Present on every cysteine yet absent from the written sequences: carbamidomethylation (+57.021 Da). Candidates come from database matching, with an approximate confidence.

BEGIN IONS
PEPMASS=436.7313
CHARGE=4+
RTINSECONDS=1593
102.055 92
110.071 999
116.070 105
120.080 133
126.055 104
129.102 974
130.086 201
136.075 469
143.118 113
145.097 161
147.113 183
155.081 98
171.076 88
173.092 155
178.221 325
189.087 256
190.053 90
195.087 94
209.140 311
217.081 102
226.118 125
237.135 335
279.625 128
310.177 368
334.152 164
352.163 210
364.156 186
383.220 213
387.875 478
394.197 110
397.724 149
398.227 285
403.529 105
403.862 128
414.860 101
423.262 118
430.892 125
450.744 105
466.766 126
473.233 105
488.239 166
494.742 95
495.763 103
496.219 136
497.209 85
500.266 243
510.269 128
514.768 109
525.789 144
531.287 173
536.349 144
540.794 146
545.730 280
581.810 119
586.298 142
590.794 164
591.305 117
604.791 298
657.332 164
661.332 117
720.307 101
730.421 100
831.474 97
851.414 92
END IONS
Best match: HVDSGKSTTTGHLIYK
How sure: confident
Modifications: none
Chemical formula: C76H122N22O25
Calculated monoisotopic mass: 1742.8951 Da
Error: +0.5 ppm
Share of listed intensity explained: 46%
Cleavages seen: 10 of 15
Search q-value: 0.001
Residues the ladder does not order: H1-V2, S4-G5, K6-T8, G11-H12
Matched peaks:
* 110.071 = imm(H)
* 129.102 = y(1)-H2O
* 136.075 = imm(Y)
* 310.177 = y(2)
* 237.135 = b(2)
* 209.140 = a(2)
* 604.791 = b(12)++
* 352.163 = b(3)
* 130.086 = y(1)-NH3
* 147.113 = y(1)
* 334.152 = b(3)-H2O
* 536.349 = y(4)
* 496.219 = b(5)
* 403.862 = b(12)+++ 13C
* 466.766 = y(8)++
* 423.262 = y(3)
* 661.332 = b(13)++
* 403.529 = b(12)+++
* 730.421 = y(6)
* 831.474 = y(7)

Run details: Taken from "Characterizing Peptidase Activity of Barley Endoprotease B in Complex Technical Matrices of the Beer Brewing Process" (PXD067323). The study covers Hordeum vulgare subsp. vulgare and Komagataella phaffii. Keep in mind that nobody digested this sample with a protease before measuring it. Acquisition: HCD on Orbitrap Fusion Lumos.